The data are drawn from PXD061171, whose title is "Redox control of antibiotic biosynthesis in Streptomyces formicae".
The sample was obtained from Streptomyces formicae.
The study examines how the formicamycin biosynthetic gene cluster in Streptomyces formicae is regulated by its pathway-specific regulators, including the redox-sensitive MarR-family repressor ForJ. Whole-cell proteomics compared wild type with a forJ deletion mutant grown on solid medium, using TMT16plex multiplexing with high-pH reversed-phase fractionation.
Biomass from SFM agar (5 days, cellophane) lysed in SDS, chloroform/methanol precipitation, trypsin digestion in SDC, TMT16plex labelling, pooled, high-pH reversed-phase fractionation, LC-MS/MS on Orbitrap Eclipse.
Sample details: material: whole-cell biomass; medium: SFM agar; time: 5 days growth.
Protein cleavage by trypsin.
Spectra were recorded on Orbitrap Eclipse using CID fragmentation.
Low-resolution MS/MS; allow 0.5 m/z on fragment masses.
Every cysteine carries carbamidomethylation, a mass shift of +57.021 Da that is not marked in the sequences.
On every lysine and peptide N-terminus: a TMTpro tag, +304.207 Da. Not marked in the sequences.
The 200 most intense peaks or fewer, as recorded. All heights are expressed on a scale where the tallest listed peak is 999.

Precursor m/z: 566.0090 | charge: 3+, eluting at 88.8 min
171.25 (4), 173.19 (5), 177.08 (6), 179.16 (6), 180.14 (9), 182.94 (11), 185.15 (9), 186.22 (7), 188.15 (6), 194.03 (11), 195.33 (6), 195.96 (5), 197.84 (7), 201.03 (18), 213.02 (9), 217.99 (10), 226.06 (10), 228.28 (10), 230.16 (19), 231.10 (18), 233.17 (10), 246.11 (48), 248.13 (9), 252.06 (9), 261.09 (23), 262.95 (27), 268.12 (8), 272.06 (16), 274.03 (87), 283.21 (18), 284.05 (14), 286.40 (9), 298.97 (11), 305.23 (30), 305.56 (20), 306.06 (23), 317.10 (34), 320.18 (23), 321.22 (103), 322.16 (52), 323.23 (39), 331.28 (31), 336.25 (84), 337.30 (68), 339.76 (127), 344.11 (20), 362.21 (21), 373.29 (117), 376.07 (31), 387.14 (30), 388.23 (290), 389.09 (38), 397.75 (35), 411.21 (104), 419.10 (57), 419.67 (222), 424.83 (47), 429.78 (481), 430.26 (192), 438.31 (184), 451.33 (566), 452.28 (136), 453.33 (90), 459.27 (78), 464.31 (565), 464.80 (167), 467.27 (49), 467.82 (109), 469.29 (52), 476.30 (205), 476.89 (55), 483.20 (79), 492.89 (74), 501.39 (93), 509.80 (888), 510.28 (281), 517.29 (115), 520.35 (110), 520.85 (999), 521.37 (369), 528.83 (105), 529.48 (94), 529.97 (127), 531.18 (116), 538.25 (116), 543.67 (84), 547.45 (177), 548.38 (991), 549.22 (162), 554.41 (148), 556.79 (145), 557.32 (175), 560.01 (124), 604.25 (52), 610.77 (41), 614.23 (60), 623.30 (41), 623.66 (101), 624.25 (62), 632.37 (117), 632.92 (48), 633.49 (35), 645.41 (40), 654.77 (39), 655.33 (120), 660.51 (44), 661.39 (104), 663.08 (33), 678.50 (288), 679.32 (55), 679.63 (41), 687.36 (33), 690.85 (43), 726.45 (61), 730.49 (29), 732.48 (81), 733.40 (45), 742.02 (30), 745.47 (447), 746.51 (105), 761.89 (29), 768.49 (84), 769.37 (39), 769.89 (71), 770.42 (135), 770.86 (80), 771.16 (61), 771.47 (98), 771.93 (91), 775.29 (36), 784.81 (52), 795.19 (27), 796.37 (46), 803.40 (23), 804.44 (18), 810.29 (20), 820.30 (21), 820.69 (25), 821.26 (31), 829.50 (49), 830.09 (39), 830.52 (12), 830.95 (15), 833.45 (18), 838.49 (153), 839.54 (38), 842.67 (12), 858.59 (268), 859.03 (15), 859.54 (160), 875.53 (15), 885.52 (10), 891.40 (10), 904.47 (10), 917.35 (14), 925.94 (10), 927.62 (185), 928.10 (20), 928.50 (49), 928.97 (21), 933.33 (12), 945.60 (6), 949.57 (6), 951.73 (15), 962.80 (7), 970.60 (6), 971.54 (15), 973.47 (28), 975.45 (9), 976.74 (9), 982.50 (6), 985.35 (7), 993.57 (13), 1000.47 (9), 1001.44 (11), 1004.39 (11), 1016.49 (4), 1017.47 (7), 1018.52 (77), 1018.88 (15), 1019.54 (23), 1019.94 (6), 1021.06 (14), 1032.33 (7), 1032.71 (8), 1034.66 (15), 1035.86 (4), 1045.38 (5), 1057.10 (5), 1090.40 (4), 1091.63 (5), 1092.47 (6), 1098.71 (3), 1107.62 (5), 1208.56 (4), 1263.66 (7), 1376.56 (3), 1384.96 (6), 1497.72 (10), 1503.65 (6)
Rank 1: MPVILCINK - 0.99
PTMs: only the fixed ones | Elemental formula: C64[13C]14H136N14[15N]4O18S2 | Precursor neutral mass: 1695.005 Da
Fragment matches: y2-NH3 = 548.38, b6²⁺ = 509.80, y1 = 451.33, b5²⁺ = 429.78, b4 = 745.47, y3 = 678.50, b5 = 858.59, y4²⁺ = 419.67, y5²⁺ = 476.30, y2-H2O = 547.45, b7-H2O²⁺ = 557.32, y2-NH3 M+1 = 549.22, y4 = 838.49, y1 M+1 = 452.28, y3²⁺ = 339.76, precursor-H2O³⁺ = 560.01, b4²⁺ = 373.29, b3 = 632.37, b4 M+1 = 746.51, y3-NH3 = 661.39, b8²⁺ = 623.66, b6 = 1018.52, y3 M+1 = 679.32, y4 M+1 = 839.54